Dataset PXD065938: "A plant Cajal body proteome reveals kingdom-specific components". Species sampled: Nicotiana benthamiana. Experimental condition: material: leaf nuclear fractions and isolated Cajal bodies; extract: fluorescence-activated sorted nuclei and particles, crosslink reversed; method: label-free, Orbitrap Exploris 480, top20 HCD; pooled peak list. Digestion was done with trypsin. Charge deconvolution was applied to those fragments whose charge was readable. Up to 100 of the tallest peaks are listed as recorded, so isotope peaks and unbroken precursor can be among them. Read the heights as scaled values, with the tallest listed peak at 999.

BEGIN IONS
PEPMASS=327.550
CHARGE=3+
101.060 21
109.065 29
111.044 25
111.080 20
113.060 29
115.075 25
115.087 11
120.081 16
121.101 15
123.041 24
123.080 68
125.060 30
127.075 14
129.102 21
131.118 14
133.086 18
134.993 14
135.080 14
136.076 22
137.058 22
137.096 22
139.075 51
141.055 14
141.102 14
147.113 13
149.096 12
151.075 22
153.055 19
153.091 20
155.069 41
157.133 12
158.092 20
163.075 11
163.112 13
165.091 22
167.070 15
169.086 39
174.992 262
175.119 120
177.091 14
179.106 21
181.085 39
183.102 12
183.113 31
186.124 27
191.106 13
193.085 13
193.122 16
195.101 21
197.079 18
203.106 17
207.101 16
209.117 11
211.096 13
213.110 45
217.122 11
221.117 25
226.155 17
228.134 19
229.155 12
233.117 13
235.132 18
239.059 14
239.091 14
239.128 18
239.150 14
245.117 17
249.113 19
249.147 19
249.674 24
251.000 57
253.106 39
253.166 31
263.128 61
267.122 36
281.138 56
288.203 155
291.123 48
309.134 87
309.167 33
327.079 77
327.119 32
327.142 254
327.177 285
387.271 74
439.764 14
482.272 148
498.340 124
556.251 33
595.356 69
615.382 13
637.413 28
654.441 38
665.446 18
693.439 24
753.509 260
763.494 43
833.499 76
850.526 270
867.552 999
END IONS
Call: LNVRPLLR 99%
Mods: none
Elemental formula: C44H81N15O10
Intensity explained: 40%
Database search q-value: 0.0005
What each peak is:
867.552 → y7
850.526 → y7-NH3
753.509 → y6
288.203 → y2
498.340 → y4
175.119 → y1
654.441 → y5
637.413 → y5-NH3
249.674 → y4(2+)
693.439 → b6
158.092 → y1-NH3
228.134 → b2
665.446 → a6